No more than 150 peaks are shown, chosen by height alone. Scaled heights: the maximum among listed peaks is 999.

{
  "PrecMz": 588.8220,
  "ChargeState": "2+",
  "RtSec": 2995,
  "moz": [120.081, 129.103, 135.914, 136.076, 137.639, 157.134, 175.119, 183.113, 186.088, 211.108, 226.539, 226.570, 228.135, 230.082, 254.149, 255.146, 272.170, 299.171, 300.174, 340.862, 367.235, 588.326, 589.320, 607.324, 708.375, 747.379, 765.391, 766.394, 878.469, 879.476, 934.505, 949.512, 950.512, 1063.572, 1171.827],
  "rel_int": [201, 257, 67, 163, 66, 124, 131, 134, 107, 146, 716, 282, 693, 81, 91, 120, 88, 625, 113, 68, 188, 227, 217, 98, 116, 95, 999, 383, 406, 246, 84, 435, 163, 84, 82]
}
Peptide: LNALGTTSFPR [almost certain]
PTMs: none
Molecular formula: C52H85N15O16
Calculated mass: 1175.6299 Da
Precursor error: -0.4 ppm
Cleavages seen: 8 of 10
Peak annotations:
120.081 imm F
175.119 y1
186.088 int(NA)
211.108 b2-NH3
228.135 b2
255.146 y2-NH3
272.170 y2
299.171 b3
300.174 b3 iso1
607.324 y5
708.375 y6
747.379 y7-H2O
765.391 y7
766.394 y7 iso1
878.469 y8
879.476 y8 iso1
949.512 y9
950.512 y9 iso1
1063.572 y10

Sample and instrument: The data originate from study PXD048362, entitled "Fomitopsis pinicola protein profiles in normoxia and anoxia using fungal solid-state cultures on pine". The biological material was derived from Fomitopsis pinicola. The proteins were cleaved with trypsin. The spectra were recorded on Orbitrap Exploris 480.